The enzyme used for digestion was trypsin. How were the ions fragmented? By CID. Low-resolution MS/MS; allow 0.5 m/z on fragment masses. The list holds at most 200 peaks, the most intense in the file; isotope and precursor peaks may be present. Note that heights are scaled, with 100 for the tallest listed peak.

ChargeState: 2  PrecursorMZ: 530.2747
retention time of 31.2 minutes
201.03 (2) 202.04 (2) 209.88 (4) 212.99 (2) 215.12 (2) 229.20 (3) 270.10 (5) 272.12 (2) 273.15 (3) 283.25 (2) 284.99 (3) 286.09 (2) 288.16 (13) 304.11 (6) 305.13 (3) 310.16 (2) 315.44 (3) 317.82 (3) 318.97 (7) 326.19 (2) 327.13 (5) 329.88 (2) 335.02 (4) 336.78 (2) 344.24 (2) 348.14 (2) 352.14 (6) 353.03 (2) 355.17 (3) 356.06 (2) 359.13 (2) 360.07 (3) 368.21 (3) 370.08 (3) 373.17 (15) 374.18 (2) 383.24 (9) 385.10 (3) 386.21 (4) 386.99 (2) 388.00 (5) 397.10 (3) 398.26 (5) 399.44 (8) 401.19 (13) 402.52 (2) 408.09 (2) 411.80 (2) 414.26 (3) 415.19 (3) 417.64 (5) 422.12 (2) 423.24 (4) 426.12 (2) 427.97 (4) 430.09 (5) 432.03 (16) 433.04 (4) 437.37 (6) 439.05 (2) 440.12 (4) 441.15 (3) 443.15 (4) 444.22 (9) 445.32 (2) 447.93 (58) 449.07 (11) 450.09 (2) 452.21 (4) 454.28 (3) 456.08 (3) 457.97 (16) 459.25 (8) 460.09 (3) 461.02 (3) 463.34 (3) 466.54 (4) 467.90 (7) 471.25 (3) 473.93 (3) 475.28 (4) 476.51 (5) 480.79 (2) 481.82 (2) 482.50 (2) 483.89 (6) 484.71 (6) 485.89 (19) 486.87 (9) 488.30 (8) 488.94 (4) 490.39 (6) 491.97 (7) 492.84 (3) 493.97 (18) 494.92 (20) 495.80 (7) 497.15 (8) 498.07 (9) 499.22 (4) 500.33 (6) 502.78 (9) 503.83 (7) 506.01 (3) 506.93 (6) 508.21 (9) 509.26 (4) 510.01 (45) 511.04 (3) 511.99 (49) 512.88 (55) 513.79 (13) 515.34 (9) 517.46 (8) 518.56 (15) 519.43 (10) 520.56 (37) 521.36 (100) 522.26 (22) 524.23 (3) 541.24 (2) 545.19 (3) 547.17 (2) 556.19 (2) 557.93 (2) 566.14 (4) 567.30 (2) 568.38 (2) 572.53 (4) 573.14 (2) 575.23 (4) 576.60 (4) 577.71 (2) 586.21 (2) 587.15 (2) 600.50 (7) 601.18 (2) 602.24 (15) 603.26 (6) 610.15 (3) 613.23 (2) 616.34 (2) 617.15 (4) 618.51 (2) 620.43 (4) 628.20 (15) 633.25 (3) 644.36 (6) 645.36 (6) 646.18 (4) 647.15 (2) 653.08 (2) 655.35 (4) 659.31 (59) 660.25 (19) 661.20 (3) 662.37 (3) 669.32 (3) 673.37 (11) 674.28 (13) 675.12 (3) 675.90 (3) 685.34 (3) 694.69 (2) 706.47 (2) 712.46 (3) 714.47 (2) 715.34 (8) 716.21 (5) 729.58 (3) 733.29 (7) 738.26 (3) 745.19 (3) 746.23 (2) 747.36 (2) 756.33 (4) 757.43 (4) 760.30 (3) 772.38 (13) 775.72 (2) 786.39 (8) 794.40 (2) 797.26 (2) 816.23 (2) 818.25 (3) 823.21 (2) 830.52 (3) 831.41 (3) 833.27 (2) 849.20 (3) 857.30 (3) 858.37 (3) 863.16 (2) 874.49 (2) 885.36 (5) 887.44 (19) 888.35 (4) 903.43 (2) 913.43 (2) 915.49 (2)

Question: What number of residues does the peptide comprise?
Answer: 10 residues long.

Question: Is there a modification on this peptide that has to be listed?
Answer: No, there is none to report.

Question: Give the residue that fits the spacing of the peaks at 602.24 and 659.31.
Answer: Delta = 57.07; match: glycine (G) (residue mass 57.02).

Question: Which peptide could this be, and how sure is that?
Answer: ATDLGGLQER, near certain, 99%

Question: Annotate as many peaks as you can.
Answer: 270.10 is b3-H2O+, 288.16 is b3+, 304.11 is y2+, 373.17 is a4+, 383.24 is b4-H2O+, 401.19 is b4+, 432.03 is y3+, 433.04 is y3+ M+1, 444.22 is y8++, 494.92 is y9++, 497.15 is b6-H2O+, 515.34 is b6+, 521.36 is parent-H2O++, 602.24 is y5+, 603.26 is y5+ M+1, 628.20 is b7+, 659.31 is y6+, 660.25 is y6+ M+1, 756.33 is b8+, 772.38 is y7+, 885.36 is b9+, 887.44 is y8+, 888.35 is y8+ M+1

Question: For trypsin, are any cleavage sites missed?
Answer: The peptide contains none.

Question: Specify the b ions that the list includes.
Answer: b3, b4, b6, b7, b8 and b9.

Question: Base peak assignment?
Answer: The m/z 521.36 peak is parent-H2O++, meaning the whole peptide after loss of water.

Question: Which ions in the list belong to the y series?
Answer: y2, y3, y5, y6, y7, y8 and y9.